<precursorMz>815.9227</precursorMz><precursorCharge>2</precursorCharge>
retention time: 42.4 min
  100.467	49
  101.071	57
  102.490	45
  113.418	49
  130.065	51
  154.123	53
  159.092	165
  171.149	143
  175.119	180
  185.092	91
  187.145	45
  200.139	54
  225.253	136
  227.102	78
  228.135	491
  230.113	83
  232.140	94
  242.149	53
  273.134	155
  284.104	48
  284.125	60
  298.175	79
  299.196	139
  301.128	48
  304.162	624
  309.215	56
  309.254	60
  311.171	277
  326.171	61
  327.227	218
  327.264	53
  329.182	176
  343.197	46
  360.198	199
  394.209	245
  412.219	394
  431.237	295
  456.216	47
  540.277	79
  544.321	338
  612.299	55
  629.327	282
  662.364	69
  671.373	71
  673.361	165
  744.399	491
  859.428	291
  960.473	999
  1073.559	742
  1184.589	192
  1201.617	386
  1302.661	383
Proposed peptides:
1. (carb)-ALTTQLTDAELAQGR: high, 85%
PTMs: carbamylation on the N-terminus | Chemical formula: C67H115N21O26 | Theoretical neutral mass: 1629.8322 Da | Share of listed intensity explained: 67% | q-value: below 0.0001 | Species: Mus musculus | Precursor neutral mass: 1629.831 Da
Matched peaks: 175.12 [y_1], 232.14 [y_2], 360.20 [y_3], 431.24 [y_4], 544.32 [y_5], 673.36 [y_6], 744.40 [y_7], 859.43 [y_8], 960.47 [y_9], 1073.56 [y_10], 1201.62 [y_11], 1302.66 [y_12], 228.14 [b_2], 329.18 [b_3], 671.37 [b_6], 1184.59 [y_11-NH3], 311.17 [b_3-H2O], 412.22 [b_4-H2O], 540.28 [b_5-H2O], 200.14 [a_2], 230.11 [int. TQ], 242.15 [int. QL], 343.20 [int. TQL], 101.07 [immonium Q]

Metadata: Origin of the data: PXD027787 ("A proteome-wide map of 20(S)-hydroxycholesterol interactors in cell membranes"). Sample species: Mus musculus. Recorded for this sample: strain: NIH3T3; material: cell lysate; extract: biotinylated 20(S)-hydroxycholesterol probe pulldown. The protein sample was treated with trypsin for digestion. Precursors were fragmented using HCD.